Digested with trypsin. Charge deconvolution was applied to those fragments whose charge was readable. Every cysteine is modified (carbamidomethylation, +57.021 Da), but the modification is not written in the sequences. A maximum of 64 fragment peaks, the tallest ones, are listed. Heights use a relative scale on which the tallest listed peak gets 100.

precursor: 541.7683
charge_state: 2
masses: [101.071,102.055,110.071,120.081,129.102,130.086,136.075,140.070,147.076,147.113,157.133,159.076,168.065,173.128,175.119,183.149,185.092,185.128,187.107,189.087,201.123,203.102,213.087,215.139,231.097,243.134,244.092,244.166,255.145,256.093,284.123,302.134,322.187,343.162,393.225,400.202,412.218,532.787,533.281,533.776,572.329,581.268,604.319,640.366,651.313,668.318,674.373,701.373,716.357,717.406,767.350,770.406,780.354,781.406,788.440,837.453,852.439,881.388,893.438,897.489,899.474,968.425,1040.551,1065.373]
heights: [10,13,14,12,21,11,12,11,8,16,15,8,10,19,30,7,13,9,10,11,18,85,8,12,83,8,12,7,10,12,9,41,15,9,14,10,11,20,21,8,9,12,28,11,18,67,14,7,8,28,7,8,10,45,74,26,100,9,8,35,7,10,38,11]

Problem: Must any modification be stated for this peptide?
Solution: Yes, the peptide is modified: oxidation on M5.

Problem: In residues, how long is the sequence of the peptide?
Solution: It has 9 residues.

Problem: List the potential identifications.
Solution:
- TEALM(+15.99)QAFR: secure

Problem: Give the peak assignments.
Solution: 101.071 Q immonium, 102.055 E immonium, 120.081 F immonium, 157.133 int(AL-CO), 175.119 y1, 185.128 int(AL), 203.102 a2, 213.087 b2-H2O, 231.097 b2, 284.123 b3-H2O, 302.134 b3, 322.187 y2, 393.225 y3, 604.319 y5-CH4SO, 668.318 y5, 717.406 y6-CH4SO, 781.406 y6, 788.440 y7-CH4SO, 852.439 y7

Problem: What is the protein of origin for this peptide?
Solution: RuvB-like helicase (LOC104234105, A0A1U7XG37, Nicotiana sylvestris), residues 112 to 120 (not unique: other genes encoding it, 1).